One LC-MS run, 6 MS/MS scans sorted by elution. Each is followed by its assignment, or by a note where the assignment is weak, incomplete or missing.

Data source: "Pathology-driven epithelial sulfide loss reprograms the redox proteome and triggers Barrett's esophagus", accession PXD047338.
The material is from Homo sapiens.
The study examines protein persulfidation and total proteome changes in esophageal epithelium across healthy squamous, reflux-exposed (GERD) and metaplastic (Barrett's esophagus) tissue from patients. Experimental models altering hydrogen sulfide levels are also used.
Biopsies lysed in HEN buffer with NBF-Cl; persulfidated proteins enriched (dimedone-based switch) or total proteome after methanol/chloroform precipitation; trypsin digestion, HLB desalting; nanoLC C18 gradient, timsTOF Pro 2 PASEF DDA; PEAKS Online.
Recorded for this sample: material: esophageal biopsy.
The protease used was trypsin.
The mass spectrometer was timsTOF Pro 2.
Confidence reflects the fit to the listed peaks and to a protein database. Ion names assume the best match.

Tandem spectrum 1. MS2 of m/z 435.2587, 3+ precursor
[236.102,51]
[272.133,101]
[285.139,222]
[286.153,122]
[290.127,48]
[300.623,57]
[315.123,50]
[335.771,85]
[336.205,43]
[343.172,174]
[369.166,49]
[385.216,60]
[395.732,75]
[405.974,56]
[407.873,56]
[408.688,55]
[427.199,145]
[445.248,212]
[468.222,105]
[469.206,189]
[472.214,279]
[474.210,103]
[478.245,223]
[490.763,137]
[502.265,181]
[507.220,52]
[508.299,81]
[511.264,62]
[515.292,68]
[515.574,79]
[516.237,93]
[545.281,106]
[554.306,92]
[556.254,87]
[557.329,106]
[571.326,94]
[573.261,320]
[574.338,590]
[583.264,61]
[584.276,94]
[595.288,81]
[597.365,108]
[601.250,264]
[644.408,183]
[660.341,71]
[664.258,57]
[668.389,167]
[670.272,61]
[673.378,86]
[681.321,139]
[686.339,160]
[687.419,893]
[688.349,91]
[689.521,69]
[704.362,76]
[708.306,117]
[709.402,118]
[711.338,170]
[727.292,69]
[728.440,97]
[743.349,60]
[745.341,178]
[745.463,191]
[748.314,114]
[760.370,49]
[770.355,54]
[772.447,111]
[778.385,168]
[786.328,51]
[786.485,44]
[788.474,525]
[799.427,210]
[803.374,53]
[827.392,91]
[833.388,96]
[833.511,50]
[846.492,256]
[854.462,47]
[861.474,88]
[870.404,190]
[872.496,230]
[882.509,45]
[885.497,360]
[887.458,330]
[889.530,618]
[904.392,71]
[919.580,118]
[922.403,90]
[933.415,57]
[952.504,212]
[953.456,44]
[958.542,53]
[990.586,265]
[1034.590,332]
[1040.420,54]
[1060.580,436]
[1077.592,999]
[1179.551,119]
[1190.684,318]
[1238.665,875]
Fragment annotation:
  574.338 y(4)
  687.419 y(5) +L
  788.474 y(6) +T
  889.530 y(7) +T
  990.586 y(8) +T
  1077.592 y(9) +S
  1190.684 y(10) +I
  872.496 y(7)-NH3
  1060.580 y(9)-NH3
Proposed sequence: IISTTTLN[+0.9840]KRR
Match probability: 85%
Lower-ranked matches: something else, probability 15%
Modifications: deamidation on N8; Calculated monoisotopic mass: 1302.7619 Da; Mass error: -5.9 ppm; Matched intensity: 30%; Backbone bonds with an ion: 7 of 10

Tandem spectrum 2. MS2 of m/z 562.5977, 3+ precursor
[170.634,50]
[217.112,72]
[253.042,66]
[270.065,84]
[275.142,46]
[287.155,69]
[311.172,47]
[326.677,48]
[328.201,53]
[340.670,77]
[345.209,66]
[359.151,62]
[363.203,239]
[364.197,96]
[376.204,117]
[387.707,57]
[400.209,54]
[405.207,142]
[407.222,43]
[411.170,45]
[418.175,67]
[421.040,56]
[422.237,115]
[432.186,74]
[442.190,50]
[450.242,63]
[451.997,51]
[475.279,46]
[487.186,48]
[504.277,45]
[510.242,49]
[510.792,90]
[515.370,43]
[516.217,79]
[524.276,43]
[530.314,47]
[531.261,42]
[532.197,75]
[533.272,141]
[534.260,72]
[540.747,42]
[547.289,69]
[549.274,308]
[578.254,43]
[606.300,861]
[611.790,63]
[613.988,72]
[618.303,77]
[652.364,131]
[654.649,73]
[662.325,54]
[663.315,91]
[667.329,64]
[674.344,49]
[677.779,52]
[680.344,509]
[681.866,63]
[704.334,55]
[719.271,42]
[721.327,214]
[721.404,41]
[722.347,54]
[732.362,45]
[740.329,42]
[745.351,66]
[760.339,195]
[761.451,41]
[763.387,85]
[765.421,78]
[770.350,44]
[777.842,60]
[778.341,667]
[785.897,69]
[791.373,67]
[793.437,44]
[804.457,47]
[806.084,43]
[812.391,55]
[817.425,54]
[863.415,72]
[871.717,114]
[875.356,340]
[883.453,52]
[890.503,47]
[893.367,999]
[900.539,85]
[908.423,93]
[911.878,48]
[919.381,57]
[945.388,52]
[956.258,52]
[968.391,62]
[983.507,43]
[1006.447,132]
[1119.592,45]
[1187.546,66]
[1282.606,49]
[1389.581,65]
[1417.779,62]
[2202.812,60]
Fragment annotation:
  363.203 y(3) +TSR
  549.274 y(4) +W
  275.142 y(4) 2+
  606.300 y(5) +G
  721.327 y(6) +D
  778.341 y(7) +G
  893.367 y(8) +D
  1006.447 y(9) +L
  405.207 b(3) +FKE
  533.272 b(4) +Q
  680.344 b(5) +F
  340.670 b(5) 2+
  793.437 b(6) +L
  540.747 b(9) 2+ +DGD
  531.261 y(4)-H2O
  760.339 y(7)-H2O
  875.356 y(8)-H2O
  662.325 b(5)-H2O
  663.315 b(5)-NH3
  765.421 a(6)
  432.186 internal-GWTS
Proposed sequence: FKEQFLDGDGWTSR
Match probability: 99%
Modifications: none; Calculated monoisotopic mass: 1684.7845 Da; Mass error: -7.9 ppm; Matched intensity: 52%; Backbone bonds with an ion: 9 of 13; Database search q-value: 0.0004

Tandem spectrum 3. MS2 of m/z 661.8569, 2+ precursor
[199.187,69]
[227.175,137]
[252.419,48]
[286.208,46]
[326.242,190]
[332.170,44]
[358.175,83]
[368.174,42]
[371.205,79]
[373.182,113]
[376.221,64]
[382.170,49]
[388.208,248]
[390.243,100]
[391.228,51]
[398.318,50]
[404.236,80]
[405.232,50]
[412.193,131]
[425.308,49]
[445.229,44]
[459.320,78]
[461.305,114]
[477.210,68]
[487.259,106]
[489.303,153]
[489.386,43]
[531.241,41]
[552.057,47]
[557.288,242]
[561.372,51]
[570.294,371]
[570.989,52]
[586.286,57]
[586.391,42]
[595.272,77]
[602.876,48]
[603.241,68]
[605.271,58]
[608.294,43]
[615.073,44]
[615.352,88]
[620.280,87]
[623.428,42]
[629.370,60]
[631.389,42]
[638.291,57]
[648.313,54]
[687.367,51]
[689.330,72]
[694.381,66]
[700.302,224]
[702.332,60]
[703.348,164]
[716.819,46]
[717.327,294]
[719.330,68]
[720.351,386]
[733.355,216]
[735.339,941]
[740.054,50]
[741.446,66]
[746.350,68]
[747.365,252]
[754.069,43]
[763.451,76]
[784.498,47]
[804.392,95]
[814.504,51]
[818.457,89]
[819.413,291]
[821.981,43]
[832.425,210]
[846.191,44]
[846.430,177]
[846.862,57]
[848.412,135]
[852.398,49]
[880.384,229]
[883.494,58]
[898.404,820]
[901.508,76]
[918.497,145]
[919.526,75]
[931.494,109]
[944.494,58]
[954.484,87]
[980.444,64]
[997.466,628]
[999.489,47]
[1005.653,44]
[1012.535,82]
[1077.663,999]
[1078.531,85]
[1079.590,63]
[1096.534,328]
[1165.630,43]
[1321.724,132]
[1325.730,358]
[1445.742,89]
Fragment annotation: -
Proposed sequence: unknown

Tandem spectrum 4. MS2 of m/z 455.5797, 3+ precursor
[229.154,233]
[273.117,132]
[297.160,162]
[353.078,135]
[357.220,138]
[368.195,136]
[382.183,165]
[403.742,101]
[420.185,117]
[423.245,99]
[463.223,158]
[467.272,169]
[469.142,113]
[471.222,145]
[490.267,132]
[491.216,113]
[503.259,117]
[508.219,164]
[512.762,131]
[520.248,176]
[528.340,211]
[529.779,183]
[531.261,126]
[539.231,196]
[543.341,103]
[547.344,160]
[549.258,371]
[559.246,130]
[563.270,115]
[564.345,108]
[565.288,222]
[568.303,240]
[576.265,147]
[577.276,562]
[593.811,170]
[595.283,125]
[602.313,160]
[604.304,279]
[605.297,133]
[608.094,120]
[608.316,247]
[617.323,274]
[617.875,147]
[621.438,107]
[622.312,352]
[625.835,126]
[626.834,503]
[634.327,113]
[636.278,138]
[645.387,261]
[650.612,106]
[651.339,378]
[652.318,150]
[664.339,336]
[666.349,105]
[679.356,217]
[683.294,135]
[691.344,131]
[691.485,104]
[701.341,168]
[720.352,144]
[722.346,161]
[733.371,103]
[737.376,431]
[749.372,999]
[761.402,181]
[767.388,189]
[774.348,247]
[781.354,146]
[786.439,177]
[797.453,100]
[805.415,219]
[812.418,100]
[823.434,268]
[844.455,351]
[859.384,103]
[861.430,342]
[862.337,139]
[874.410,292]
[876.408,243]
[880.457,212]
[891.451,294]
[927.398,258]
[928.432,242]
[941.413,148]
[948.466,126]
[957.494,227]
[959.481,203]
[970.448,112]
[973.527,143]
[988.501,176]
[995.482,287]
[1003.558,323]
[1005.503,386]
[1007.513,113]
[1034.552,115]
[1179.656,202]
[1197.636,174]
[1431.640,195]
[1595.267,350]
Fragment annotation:
  229.154 y(2) +PL
  767.388 y(7)
  880.457 y(8) +I
  490.267 y(9) 2+ +V
  617.323 b(13) 2+
  549.258 y(5)-H2O
  749.372 y(7)-H2O
  297.160 b(4)-H2O
  368.195 b(5)-H2O
  608.316 b(13)-H2O 2+
Proposed sequence: LGGSAVISLEGKPL + an aluminium ion in place of three protons (+23.958 Da) (site open)
Match probability: 40%
Lower-ranked matches: something else, probability 60%

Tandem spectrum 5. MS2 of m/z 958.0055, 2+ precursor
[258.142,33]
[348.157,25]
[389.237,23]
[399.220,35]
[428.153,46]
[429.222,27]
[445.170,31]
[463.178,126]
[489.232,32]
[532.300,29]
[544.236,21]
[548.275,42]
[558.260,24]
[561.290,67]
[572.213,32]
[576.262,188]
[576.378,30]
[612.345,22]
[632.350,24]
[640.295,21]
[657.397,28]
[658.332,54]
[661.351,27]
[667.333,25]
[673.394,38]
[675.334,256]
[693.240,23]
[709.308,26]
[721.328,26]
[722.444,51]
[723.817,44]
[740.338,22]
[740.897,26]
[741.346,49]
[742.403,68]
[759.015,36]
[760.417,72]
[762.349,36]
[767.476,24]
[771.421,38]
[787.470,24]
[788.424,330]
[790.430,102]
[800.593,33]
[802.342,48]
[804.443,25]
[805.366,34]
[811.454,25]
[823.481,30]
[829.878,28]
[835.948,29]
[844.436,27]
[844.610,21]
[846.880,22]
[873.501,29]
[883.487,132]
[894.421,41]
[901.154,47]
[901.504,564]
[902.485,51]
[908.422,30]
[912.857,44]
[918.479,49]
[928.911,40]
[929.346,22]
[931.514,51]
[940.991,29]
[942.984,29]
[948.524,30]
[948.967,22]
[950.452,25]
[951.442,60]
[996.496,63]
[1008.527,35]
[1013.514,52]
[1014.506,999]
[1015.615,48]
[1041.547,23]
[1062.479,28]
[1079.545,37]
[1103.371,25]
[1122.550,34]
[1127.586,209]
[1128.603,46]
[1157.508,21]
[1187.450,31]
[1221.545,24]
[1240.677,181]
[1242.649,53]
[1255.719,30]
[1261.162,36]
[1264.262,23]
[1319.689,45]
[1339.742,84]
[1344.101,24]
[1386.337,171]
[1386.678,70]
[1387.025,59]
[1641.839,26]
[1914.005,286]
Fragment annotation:
  389.237 y(3) +LQ[+0.9840]K
  561.290 y(5) +DG
  1014.506 y(9)
  1127.586 y(10) +L
  1240.677 y(11) +L
  1339.742 y(12) +V
  463.178 b(4)
  576.262 b(5) +I
  675.334 b(6) +V
  788.424 b(7) +L
  901.504 b(8) +L
  258.142 y(2)-H2O
  996.496 y(9)-H2O
  445.170 b(4)-H2O
  558.260 b(5)-H2O
  883.487 b(8)-H2O
  548.275 a(5)
  348.157 internal-LSM[+15.9949]
  399.220 internal-IDGL
Proposed sequence: DLSM[+15.9949]IVLLPNEIDGLQ[+0.9840]K
Match probability: 35%
Lower-ranked matches: something else, probability 65%

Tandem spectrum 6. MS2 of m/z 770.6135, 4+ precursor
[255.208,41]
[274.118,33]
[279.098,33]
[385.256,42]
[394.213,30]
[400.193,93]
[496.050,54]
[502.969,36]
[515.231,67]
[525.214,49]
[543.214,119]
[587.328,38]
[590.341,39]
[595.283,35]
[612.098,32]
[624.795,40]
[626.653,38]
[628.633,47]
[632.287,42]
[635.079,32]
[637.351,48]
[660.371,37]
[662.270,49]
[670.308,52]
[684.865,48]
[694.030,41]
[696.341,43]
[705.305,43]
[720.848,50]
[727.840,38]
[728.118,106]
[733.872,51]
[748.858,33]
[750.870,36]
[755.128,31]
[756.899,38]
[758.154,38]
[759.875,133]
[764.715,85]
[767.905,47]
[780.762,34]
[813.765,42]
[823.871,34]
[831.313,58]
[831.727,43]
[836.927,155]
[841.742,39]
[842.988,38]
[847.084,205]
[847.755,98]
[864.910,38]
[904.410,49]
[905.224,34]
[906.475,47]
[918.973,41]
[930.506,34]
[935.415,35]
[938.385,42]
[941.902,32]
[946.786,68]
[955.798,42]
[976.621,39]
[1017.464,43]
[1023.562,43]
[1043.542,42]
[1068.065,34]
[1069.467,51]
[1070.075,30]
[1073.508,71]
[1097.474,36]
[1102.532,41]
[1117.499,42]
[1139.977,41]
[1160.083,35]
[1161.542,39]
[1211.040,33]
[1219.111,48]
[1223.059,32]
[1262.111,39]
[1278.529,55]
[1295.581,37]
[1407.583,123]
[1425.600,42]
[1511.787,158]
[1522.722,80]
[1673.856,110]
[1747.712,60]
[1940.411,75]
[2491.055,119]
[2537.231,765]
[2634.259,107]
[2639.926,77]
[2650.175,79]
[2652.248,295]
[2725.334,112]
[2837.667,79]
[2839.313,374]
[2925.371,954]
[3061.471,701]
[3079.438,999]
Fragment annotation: -
Proposed sequence: unidentified